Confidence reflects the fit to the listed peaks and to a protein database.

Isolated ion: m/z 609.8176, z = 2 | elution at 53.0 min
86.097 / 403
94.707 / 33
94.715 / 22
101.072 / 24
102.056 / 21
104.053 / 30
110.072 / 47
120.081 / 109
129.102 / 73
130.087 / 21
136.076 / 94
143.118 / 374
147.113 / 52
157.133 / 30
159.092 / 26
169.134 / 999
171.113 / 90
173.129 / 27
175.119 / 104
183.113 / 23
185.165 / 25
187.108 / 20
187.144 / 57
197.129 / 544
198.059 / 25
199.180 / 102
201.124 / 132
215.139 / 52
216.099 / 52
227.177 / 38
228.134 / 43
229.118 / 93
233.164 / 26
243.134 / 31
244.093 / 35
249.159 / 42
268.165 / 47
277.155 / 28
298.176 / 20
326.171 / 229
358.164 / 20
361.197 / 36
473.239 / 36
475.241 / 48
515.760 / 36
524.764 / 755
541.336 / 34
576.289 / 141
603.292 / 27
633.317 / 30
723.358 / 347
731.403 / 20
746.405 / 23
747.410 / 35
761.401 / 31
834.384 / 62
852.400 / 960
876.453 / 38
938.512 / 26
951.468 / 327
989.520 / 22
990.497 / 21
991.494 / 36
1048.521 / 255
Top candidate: GIPVEFTNWR
Reliability: high
Formula: C57H83N15O15
Calculated monoisotopic mass: 1217.6193 Da
Bonds covered: 8 of 9
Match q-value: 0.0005
Source protein: C-type lectin domain-containing protein (PSYICH_LOCUS13186, A0A9P0D603)
Location: 278-287
Measured neutral mass: 1217.621 Da
Assigned peaks:
86.10 imm. L/I
102.06 imm. E
120.08 imm. F
143.12 a2
159.09 imm. W
169.13 PV-CO internal
171.11 b2
175.12 y1
197.13 PV internal
201.12 VE-CO internal
216.10 TN internal
229.12 VE internal
268.17 b3
326.17 PVE internal
361.20 y2
473.24 PVEF internal
475.24 y3
515.76 y8-H2O++
524.76 y8++
576.29 y4
723.36 y5
834.38 y6-H2O
852.40 y6
951.47 y7
1048.52 y8

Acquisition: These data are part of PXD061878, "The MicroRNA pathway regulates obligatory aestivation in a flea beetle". Material from Psylliodes chrysocephalus was analysed. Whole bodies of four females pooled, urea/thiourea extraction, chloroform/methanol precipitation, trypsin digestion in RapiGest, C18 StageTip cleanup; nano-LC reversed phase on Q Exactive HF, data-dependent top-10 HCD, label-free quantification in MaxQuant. Experimental condition: material: whole body, adult females (pool of 4). Digestion protease: trypsin. The data were collected using HCD fragmentation.